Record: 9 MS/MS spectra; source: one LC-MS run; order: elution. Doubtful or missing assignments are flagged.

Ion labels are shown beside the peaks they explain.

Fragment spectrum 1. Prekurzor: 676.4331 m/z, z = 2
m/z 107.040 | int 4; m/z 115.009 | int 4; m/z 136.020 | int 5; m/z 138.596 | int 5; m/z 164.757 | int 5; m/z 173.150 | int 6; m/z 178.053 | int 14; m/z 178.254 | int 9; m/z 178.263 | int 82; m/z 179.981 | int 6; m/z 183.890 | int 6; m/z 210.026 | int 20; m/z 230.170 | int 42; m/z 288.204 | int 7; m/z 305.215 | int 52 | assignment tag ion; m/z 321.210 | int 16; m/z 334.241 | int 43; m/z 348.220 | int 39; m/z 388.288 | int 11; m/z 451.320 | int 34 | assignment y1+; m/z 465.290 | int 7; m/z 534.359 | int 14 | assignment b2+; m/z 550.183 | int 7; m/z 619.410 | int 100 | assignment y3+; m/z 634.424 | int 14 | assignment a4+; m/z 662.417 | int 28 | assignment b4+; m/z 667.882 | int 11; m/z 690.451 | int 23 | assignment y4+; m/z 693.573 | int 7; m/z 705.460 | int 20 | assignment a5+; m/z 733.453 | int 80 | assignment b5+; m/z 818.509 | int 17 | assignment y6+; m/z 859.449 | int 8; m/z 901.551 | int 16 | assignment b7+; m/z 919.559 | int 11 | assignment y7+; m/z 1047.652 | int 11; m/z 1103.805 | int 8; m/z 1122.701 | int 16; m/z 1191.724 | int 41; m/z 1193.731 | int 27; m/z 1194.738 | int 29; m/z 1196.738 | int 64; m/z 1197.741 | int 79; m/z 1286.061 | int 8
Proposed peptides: {"K[+304.2071]TGAAPAK[+304.2071]": 0.65, "something unlisted": 0.35}

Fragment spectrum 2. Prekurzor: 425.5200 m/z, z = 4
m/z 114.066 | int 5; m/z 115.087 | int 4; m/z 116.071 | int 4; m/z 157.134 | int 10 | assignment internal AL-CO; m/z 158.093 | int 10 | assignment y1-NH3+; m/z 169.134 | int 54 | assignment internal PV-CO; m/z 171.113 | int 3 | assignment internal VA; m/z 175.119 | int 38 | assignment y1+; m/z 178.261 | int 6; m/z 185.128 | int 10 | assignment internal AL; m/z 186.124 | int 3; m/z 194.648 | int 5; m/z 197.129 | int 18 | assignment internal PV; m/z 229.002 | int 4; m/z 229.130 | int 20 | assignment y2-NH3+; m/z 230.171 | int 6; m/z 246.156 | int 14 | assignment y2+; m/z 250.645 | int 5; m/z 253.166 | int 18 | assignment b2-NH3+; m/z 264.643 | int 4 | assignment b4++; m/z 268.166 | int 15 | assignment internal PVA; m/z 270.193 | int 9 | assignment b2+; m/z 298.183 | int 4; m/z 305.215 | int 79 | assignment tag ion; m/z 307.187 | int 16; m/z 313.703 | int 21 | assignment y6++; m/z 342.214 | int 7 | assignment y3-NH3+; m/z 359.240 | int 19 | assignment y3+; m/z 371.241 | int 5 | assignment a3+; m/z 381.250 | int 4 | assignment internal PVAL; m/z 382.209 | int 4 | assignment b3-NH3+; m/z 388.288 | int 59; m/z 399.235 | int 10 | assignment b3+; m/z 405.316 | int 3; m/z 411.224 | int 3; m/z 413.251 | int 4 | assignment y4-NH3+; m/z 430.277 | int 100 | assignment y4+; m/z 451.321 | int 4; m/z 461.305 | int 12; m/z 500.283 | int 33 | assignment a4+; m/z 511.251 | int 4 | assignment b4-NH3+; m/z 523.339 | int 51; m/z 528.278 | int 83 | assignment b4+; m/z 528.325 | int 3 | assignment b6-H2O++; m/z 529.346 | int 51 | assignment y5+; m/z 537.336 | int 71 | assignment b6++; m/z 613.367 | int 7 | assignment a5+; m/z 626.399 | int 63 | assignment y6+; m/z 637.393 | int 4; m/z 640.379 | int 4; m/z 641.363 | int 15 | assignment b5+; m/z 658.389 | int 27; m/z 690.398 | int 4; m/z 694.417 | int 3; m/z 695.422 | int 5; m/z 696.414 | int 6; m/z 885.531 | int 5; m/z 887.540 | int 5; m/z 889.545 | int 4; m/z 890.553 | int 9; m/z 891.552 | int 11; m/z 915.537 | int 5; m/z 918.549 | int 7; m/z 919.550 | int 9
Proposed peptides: {"LREELK[+304.2071]PVALAR": 0.99}
Mods: a TMTpro tag on K6 | Matched intensity: 73% | Bonds covered: 10 of 11 | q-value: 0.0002

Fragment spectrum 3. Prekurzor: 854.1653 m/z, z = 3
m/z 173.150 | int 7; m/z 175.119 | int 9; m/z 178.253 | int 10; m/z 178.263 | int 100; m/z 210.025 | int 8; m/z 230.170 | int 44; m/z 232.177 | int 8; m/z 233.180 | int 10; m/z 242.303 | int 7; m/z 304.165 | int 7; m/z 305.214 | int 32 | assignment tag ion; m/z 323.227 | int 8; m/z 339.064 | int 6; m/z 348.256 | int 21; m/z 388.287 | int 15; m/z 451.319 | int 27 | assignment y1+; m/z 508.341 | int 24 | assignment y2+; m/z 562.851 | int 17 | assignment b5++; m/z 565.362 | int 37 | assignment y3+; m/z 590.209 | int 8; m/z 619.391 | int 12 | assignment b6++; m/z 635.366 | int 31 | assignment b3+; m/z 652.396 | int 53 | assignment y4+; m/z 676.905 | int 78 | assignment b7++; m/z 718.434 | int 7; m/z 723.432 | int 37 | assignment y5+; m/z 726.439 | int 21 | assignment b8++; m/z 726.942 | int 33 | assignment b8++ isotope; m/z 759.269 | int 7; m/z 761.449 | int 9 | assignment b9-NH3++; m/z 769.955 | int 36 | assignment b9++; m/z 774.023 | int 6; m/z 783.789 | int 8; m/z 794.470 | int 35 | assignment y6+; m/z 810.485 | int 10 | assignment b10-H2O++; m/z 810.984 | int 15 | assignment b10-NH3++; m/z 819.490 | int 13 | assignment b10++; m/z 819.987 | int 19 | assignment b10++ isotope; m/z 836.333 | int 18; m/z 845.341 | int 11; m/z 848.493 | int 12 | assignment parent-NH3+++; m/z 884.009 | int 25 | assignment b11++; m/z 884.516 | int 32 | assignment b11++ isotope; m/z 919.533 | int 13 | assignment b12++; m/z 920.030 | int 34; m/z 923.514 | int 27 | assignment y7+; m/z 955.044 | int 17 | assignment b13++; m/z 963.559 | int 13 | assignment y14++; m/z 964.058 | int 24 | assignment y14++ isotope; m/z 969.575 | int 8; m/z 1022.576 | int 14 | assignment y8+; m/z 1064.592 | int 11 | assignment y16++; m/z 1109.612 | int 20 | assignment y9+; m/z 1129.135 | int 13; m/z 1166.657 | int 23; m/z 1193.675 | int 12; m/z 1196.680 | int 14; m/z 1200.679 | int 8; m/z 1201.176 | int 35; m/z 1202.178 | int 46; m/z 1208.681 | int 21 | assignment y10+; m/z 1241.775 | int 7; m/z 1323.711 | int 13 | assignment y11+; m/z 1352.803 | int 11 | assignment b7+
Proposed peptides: {"K[+304.2071]SDGK[+304.2071]IDVSVEAASGGK[+304.2071]": 0.65, "[+304.2071]-KSDGK[+304.2071]IDVSVEAASGGK[+304.2071]": 0.35}
Too few site-determining ions to place the modification firmly.

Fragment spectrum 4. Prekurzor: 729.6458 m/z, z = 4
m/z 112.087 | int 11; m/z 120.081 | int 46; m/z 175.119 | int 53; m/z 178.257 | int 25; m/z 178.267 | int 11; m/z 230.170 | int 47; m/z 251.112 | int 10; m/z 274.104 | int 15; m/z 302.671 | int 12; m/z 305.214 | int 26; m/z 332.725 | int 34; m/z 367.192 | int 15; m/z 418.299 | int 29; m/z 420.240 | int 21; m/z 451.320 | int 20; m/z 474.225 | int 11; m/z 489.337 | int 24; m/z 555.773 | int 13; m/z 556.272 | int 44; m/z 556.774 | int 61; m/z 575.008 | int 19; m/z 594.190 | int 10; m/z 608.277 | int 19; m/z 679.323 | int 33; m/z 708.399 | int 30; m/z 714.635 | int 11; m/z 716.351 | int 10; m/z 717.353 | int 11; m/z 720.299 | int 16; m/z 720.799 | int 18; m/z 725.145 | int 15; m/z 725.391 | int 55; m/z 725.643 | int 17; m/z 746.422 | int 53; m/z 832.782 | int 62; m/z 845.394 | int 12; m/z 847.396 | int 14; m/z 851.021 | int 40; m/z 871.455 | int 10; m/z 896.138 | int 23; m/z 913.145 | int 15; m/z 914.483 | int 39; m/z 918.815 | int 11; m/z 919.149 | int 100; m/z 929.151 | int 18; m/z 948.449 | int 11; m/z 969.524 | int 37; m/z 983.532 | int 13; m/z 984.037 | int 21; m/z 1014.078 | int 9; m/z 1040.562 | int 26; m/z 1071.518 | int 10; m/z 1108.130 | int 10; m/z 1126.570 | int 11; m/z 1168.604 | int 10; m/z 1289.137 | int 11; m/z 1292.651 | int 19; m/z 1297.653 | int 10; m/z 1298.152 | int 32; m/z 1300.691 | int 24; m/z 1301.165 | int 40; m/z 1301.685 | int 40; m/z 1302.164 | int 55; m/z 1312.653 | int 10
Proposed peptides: no peptide assigned

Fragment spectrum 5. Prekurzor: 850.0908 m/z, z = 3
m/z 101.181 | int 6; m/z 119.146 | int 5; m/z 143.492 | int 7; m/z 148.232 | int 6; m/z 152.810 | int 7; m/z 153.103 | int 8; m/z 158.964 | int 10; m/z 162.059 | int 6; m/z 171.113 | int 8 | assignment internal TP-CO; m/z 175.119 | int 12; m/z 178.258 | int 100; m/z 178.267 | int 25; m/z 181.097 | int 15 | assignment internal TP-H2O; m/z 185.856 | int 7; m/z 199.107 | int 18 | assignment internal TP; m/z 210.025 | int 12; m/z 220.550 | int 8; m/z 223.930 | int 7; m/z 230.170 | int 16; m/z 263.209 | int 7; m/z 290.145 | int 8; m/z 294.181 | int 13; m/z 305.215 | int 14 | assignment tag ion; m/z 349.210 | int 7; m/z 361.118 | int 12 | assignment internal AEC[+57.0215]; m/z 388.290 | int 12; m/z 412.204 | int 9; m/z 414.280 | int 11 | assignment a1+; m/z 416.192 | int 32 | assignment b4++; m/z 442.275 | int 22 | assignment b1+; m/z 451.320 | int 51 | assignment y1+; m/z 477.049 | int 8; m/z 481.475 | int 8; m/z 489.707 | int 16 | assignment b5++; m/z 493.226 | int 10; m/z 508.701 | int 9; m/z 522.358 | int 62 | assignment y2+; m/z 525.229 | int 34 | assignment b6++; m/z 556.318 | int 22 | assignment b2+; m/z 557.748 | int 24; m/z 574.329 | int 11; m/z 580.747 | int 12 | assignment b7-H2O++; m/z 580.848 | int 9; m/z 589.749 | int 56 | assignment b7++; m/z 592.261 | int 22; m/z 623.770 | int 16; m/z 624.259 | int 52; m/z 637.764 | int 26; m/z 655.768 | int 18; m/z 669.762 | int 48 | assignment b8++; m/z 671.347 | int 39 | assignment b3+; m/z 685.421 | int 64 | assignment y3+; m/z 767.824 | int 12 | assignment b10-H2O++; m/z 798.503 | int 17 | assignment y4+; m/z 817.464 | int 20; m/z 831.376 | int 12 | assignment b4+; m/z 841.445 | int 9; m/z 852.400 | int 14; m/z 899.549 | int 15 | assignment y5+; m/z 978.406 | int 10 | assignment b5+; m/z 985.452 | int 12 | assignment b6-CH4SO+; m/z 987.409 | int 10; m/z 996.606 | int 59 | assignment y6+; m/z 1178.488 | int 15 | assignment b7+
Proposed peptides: {"[+304.2071]-HNN[+0.9840]C[+57.0215]M[+15.9949]AEC[+57.0215]LTPTIYAK[+304.2071]": 0.95}
Mods: a TMTpro tag on the N-terminus, deamidation on N3, carbamidomethylation on C4, oxidation on M5, carbamidomethylation on C8 and a TMTpro tag on K16 | Matched intensity: 55% | Bonds covered: 14 of 15 | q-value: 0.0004

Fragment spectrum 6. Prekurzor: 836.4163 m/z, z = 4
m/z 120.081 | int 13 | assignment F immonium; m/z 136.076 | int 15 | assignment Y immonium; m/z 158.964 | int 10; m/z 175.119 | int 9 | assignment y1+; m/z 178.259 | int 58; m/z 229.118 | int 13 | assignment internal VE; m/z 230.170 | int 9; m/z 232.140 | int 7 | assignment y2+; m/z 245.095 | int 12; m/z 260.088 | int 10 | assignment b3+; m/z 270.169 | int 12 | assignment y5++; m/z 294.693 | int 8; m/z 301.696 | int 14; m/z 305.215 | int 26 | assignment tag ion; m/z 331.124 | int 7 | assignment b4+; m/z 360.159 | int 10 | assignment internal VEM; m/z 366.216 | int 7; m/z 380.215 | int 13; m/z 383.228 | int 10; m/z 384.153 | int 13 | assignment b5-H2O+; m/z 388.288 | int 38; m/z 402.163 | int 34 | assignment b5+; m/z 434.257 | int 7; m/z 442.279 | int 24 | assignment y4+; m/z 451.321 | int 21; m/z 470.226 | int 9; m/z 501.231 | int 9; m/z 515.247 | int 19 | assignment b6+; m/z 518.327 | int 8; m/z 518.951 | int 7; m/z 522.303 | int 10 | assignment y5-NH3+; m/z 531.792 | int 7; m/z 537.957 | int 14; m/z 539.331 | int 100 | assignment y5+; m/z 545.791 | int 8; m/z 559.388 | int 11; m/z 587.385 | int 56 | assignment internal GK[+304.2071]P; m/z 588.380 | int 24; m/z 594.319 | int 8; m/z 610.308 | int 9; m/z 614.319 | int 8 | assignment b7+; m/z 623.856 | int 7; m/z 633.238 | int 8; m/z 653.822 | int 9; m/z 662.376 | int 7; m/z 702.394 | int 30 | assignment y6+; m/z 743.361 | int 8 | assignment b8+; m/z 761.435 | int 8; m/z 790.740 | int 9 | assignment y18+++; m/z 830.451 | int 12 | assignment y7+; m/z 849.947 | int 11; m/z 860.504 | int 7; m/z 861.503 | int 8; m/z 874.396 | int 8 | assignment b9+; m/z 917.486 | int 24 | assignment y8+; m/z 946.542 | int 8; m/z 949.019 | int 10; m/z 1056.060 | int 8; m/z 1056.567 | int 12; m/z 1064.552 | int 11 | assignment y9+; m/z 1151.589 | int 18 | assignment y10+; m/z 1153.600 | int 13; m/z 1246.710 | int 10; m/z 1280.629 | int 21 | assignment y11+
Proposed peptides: {"SGDAAIVEMVP[+15.9949]GK[+304.2071]PMC[+57.0215]VESFSQYPPLGR": 0.65, "SGDAAIVEMVPGK[+304.2071]PM[+15.9949]C[+57.0215]VESFSQYPPLGR": 0.30}
Too few site-determining ions to place the modification firmly.

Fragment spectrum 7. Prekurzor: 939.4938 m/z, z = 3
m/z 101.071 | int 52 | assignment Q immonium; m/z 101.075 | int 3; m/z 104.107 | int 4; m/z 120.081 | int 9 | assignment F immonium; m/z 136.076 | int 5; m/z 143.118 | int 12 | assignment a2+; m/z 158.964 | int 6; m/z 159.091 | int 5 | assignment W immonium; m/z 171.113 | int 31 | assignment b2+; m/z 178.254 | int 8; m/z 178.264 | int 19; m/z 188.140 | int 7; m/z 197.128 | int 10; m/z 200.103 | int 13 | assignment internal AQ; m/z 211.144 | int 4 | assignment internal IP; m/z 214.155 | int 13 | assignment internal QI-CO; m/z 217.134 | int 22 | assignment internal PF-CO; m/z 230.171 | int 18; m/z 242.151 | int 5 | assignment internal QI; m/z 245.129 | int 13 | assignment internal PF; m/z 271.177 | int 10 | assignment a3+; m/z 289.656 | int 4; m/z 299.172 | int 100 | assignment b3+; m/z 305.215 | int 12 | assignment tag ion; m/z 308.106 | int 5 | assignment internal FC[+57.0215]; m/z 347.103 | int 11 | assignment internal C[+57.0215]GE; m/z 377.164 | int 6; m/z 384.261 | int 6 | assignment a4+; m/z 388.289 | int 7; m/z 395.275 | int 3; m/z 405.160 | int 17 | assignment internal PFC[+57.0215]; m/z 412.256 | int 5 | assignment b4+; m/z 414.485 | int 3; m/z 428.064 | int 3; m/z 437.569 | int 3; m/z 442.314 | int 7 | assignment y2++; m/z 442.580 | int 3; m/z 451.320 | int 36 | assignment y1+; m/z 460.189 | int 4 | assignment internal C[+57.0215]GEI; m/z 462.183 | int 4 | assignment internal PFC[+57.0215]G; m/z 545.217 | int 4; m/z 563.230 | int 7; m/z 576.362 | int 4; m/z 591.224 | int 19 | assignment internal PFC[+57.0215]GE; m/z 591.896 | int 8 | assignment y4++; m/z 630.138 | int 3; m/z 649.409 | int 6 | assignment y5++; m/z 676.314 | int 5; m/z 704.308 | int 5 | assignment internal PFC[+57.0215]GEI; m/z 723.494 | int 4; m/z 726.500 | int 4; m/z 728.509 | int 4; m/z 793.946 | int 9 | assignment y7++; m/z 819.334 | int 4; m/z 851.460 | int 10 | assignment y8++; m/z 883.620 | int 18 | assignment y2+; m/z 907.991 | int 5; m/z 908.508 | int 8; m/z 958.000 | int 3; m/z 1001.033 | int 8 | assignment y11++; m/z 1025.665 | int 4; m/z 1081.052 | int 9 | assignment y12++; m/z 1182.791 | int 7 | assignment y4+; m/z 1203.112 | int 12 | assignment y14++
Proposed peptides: {"VAQIPFC[+57.0215]GEIDC[+57.0215]EDWIK[+304.2071]K[+304.2071]": 0.99}
Mods: carbamidomethylation on C7, carbamidomethylation on C12, a TMTpro tag on K17 and a TMTpro tag on K18 | Matched intensity: 75% | Bonds covered: 11 of 17 | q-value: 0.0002

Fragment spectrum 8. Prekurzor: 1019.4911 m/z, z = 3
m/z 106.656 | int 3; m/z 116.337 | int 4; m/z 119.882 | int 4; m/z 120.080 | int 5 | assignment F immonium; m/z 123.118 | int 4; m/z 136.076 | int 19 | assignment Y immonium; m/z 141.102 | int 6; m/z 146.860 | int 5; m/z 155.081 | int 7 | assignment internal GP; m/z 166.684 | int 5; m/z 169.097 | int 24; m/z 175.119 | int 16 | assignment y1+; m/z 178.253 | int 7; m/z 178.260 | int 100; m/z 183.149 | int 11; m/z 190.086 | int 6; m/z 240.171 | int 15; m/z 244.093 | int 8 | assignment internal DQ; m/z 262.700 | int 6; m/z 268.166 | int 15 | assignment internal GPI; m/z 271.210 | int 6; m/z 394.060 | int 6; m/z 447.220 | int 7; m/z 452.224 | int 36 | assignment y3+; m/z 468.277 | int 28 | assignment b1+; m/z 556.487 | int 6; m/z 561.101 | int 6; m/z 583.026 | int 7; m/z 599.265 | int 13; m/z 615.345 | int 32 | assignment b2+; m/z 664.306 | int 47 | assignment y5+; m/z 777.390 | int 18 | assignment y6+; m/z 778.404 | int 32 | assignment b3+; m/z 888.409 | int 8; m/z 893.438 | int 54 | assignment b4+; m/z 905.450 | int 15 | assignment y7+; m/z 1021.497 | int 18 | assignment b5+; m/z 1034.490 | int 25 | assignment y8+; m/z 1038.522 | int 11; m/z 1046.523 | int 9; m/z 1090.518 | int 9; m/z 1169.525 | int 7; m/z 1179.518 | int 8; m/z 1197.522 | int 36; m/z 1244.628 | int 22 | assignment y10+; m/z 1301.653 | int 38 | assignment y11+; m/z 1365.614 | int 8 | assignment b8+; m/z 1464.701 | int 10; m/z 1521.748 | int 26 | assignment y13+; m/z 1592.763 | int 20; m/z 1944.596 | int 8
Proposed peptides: {"[+304.2071]-YFYDQC[+57.0215]P[+15.9949]AVAGYGPIEQLPDYNR": 0.45, "something unlisted": 0.55}

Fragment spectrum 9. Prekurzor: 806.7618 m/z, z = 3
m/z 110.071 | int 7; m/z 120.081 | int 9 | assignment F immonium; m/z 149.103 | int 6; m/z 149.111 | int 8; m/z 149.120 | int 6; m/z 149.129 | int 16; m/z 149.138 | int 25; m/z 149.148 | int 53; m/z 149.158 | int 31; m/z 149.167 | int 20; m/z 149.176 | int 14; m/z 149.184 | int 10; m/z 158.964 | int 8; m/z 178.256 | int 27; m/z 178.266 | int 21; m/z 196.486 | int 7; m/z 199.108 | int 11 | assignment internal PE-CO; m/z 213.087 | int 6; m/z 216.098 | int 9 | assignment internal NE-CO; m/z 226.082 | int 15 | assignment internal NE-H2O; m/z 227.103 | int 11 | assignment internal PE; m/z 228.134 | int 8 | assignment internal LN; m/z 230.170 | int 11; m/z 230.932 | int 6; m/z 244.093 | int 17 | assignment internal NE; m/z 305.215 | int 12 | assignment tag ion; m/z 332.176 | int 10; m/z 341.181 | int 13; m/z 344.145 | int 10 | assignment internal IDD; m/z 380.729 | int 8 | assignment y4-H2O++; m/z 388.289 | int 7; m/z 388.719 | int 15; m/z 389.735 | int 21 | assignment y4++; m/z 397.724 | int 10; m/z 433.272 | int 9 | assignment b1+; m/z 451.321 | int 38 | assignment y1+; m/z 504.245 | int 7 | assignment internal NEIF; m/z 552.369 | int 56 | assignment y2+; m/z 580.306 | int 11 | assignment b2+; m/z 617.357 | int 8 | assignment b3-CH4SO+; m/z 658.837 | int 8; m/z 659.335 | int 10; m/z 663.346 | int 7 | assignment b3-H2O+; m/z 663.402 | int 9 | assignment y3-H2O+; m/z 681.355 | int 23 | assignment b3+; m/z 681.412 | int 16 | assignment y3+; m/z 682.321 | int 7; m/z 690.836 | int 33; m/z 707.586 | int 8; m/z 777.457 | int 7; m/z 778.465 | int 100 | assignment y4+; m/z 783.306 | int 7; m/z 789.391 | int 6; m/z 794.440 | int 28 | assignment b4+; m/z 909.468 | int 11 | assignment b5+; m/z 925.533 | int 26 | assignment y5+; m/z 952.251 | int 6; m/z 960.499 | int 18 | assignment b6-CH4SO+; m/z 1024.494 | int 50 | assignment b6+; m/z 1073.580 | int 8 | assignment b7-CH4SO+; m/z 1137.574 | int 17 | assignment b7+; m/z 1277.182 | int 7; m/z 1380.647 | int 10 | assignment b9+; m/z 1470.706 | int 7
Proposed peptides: {"[+304.2071]-QM[+15.9949]TIDDLNEIFPETK[+304.2071]": 0.99}
Mods: a TMTpro tag on the N-terminus, oxidation on M2 and a TMTpro tag on K15 | Matched intensity: 57% | Bonds covered: 13 of 14 | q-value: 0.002

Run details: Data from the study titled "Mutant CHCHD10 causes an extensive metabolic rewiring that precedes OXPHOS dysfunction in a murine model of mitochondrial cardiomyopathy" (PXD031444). Material from Mus musculus was analysed. Sample details: material: heart. Peptides were generated by digestion with trypsin. The mass spectrometer used was Orbitrap Fusion Lumos, with HCD as the fragmentation method.